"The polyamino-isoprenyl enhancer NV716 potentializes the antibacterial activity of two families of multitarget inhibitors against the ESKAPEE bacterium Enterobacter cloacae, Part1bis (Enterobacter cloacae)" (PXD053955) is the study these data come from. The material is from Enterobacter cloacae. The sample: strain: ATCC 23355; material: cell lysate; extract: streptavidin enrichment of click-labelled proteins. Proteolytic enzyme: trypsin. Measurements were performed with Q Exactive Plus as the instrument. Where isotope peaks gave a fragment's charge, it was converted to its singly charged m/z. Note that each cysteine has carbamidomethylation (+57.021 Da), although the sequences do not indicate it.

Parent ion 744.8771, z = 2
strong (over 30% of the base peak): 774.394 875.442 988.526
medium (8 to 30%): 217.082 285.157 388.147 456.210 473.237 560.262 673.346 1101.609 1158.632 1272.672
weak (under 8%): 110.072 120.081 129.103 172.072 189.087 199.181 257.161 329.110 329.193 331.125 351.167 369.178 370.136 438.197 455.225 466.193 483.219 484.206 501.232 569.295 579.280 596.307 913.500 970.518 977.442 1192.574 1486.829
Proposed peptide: SENGLLTTIACGPR, 0.99
Mods: only the fixed ones; Chemical formula: C61H105N19O22S; Matched intensity: 84%; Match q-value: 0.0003; Protein match: Glycerol kinase (glpK, A0ABD0BJI0); Position in protein: 283-296; Organism: Enterobacter cloacae; Observed mass: 1487.740 Da
Identified fragments:
m/z 172.072: internal NG
m/z 189.087: a2
m/z 217.082: b2
m/z 285.157: internal NGL
m/z 329.193: y3
m/z 331.125: b3
m/z 370.136: b4-H2O
m/z 388.147: b4
m/z 473.237: a5
m/z 483.219: b5-H2O
m/z 484.206: b5-NH3
m/z 501.232: b5
m/z 560.262: y5
m/z 596.307: b6-H2O
m/z 673.346: y6
m/z 774.394: y7
m/z 875.442: y8
m/z 970.518: y9-H2O
m/z 988.526: y9
m/z 1101.609: y10
m/z 1158.632: y11
m/z 1272.672: y12